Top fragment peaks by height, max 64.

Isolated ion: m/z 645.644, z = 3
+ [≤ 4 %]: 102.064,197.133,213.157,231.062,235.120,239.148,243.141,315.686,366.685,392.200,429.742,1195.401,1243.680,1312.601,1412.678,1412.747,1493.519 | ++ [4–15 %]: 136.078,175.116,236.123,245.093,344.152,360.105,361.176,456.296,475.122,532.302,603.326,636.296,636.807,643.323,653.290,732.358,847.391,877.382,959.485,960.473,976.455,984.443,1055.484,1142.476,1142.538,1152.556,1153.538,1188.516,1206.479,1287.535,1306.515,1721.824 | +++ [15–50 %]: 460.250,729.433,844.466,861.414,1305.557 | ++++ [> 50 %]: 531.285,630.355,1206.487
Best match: VRVTM[+15.9949]EDEDDVVAVADR 99%
PTMs: oxidation on M5 | Monoisotopic mass: 1933.9051 Da | Share of listed intensity explained: 66% | Observed mass: 1933.910 Da | Order taken from the database: V1-T4, A15-D16
Ions assigned:
531.285 → y5
630.355 → y6
1206.487 → b10
460.250 → y4
1305.557 → b11
844.466 → y8
729.433 → y7
361.176 → y3
344.152 → y3-17
653.290 → b11^2
976.455 → b8
360.105 → int DED
456.296 → b4
959.485 → y9
175.116 → y1
603.326 → b5
732.358 → b6
847.391 → b7
1287.535 → b11-18
231.062 → int DD
239.148 → b2-17
315.686 → y6^2
366.685 → b6^2

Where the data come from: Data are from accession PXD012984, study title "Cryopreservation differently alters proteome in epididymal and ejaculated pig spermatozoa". Sample from Sus scrofa domesticus. Sperm pellets extracted in urea/thiourea/CHAPS buffer, cleaned by 1D SDS-PAGE, in-gel trypsin digestion; nanoLC C18 180 min gradient on TripleTOF 5600, data-dependent acquisition for the spectral library and SWATH for quantification. Recorded for this sample: material: spermatozoa. The peptides result from digestion with trypsin. Instrument: TripleTOF 5600.